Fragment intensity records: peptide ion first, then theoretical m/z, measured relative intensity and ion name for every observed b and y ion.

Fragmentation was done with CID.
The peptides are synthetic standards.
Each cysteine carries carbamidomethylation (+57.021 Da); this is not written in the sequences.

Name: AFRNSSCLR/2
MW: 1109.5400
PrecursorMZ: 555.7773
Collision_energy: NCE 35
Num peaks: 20
175.119 197 y1
219.113 86 b2
245.132 25 b4++
288.203 99 y2
288.648 12 b5++
332.164 25 b6++
375.214 234 b3
412.179 25 b7++
446.725 222 y7++
448.234 173 y3
468.721 37 b8++
489.257 148 b4
520.259 136 y8++
535.266 370 y4
576.289 99 b5
622.298 407 y5
663.321 160 b6
736.341 999 y6
823.352 407 b7
936.436 579 b8

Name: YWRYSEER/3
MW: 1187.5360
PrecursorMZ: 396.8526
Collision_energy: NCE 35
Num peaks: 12
175.119 20 y1
304.162 90 y2
335.161 20 b4++
350.150 80 b2
378.677 20 b5++
420.204 420 y6++
433.204 60 y3
443.198 20 b6++
506.251 10 b3
513.244 999 y7++
520.236 40 y4
683.299 10 y5

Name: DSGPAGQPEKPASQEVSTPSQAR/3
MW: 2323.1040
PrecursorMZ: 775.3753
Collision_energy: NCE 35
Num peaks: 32
428.178 30 b5
461.247 10 y4
485.199 30 b6
551.778 10 y10++
558.299 480 y5
595.294 140 y11++
611.789 20 b13++
613.258 250 b7
659.347 170 y6
675.818 60 b14++
679.339 120 y13++
710.310 60 b8
740.339 200 b15++
743.386 70 y14++
746.379 539 y7
789.873 180 b16++
807.908 10 y15++
833.389 100 b17++
839.353 50 b9
845.448 210 y8
856.434 999 y16++
883.913 120 b18++
920.463 50 y17++
948.974 140 y18++
967.448 120 b10
974.490 80 y9
975.956 40 b20++
984.493 10 y19++
1039.985 10 b21++
1135.538 30 b12
1189.581 10 y11
1222.570 30 b13

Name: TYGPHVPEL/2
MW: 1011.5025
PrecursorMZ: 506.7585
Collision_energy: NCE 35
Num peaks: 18
261.145 20 y2
265.118 300 b2
322.140 30 b3
358.197 290 y3
374.703 70 y7++
376.690 10 b7++
419.193 10 b4
441.211 310 b8++
456.235 60 y8++
457.266 50 y4
556.251 40 b5
594.325 20 y5
655.320 300 b6
691.377 60 y6
748.399 999 y7
752.373 50 b7
881.415 360 b8
911.462 10 y8

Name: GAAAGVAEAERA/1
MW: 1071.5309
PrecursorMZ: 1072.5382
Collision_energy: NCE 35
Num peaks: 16
328.162 20 b5
375.199 90 y3
427.230 80 b6
446.236 559 y4
498.267 90 b7
575.278 80 y5
627.310 110 b8
646.315 80 y6
698.347 90 b9
745.384 100 y7
802.405 180 y8
827.389 130 b10
873.442 220 y9
944.480 180 y10
983.490 999 b11
1015.517 50 y11

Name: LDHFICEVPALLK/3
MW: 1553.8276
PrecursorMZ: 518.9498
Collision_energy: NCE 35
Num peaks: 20
271.189 160 y5++
320.723 30 y6++
373.281 10 y3
393.684 80 b6++
444.318 90 y4
458.205 170 b7++
465.260 120 y8++
507.739 639 b8++
513.246 90 b4
541.371 999 y5
595.336 20 y10++
626.330 70 b5
640.439 120 y6
648.326 20 b11++
704.868 20 b12++
721.379 20 y12++
769.482 140 y7
786.360 30 b6
915.403 130 b7
1014.471 60 b8

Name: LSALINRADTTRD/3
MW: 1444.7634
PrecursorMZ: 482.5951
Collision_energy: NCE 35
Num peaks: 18
201.123 110 b2
272.160 60 b3
385.245 110 b4
391.194 10 y3
417.707 30 y7++
420.259 50 b8++
474.728 120 y8++
492.241 40 y4
498.329 30 b5
528.296 80 b10++
531.270 480 y9++
578.820 20 b11++
587.812 270 y10++
607.268 50 y5
623.331 999 y11++
656.870 40 b12++
666.847 639 y12++
678.305 30 y6

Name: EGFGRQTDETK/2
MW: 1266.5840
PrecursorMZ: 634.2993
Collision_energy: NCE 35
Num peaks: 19
248.160 200 y2
377.203 390 y3
467.733 40 y8++
492.230 110 y4
510.723 20 b9++
541.267 70 y9++
547.262 60 b5
561.247 70 b10++
569.778 509 y10++
593.278 80 y5
675.321 40 b6
721.336 40 y6
776.369 60 b7
877.437 20 y7
891.396 999 b8
934.459 50 y8
1020.438 480 b9
1121.486 300 b10
1138.549 20 y10

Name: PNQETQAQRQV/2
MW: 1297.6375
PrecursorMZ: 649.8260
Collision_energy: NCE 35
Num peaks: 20
212.103 250 b2
246.145 37 y2
340.162 212 b3
402.246 699 y3
469.204 400 b4
480.249 25 y8++
527.257 225 b9++
530.305 724 y4
544.278 75 y9++
591.286 762 b10++
601.342 912 y5
698.310 137 b6
729.400 350 y6
769.348 50 b7
830.448 999 y7
897.406 112 b8
959.490 450 y8
1053.507 137 b9
1087.549 337 y9
1201.592 25 y10

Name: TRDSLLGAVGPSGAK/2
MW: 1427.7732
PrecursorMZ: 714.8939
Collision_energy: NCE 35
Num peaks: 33
258.156 40 b2
275.171 40 y3
308.177 20 y7++
362.203 40 y4
372.206 30 y9++
373.183 150 b3
407.725 60 b8++
457.259 20 b9++
459.256 240 y5
460.215 50 b4
485.769 250 b10++
516.278 759 y6
528.806 50 y12++
534.296 30 b11++
573.299 110 b5
586.320 90 y13++
606.323 150 b13++
615.346 380 y7
641.841 160 b14++
664.370 100 y14++
686.383 869 y8
743.405 579 y9
814.442 370 b8
856.489 160 y10
913.510 999 b9
969.573 70 y11
970.532 460 b10
1056.605 160 y12
1067.584 20 b11
1154.616 150 b12
1171.632 180 y13
1211.638 100 b13
1282.675 270 b14

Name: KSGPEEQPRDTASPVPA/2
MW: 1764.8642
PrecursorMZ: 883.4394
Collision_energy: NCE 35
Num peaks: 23
383.229 10 y4
499.251 20 b5
628.294 50 b6
642.346 20 y7
648.813 20 b12++
692.329 30 b13++
740.855 60 b14++
756.352 40 b7
757.373 10 y8
790.389 999 b15++
819.392 30 y16++
838.916 40 b16++
853.405 10 b8
1010.527 120 y10
1124.533 110 b10
1138.585 40 y11
1267.628 40 y12
1296.618 30 b12
1383.650 40 b13
1493.723 10 y14
1550.745 20 y15
1579.771 100 b15
1637.777 20 y16

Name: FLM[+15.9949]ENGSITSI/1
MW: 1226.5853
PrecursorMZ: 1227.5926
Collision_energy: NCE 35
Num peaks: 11
537.238 102 b4
651.281 285 b5
691.362 449 y7
708.302 204 b6
795.334 265 b7
820.405 265 y8
908.418 999 b8
967.440 408 y9
1009.466 612 b9
1080.524 41 y10
1096.498 754 b10

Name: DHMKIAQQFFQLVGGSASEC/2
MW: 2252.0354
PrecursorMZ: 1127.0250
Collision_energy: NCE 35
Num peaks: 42
384.134 40 b3
395.123 30 y3
466.160 30 y4
512.229 30 b4
553.192 30 y5
610.214 50 y6
625.313 50 b5
667.235 430 y7
687.835 50 b11++
696.350 90 b6
744.377 60 b12++
766.304 220 y8
793.911 70 b13++
822.422 20 b14++
824.408 130 b7
850.932 30 b15++
879.388 170 y9
894.448 40 b16++
929.967 60 b17++
935.462 50 y17++
952.467 170 b8
973.483 100 b18++
1000.982 30 y18++
1007.446 140 y10
1038.004 360 b19++
1069.511 190 y19++
1099.535 230 b9
1154.515 80 y11
1246.604 240 b10
1301.583 70 y12
1374.662 300 b11
1429.642 60 y13
1487.746 350 b12
1557.700 60 y14
1586.815 999 b13
1628.737 50 y15
1643.836 130 b14
1700.858 50 b15
1741.821 20 y16
1787.890 40 b16
1858.927 20 b17
1869.916 30 y17

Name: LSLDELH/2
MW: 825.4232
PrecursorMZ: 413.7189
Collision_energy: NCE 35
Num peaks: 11
156.077 40 y1
201.123 380 b2
269.161 60 y2
314.207 110 b3
357.177 20 y6++
398.203 70 y3
429.234 40 b4
513.230 310 y4
558.277 20 b5
626.314 999 y5
713.346 300 y6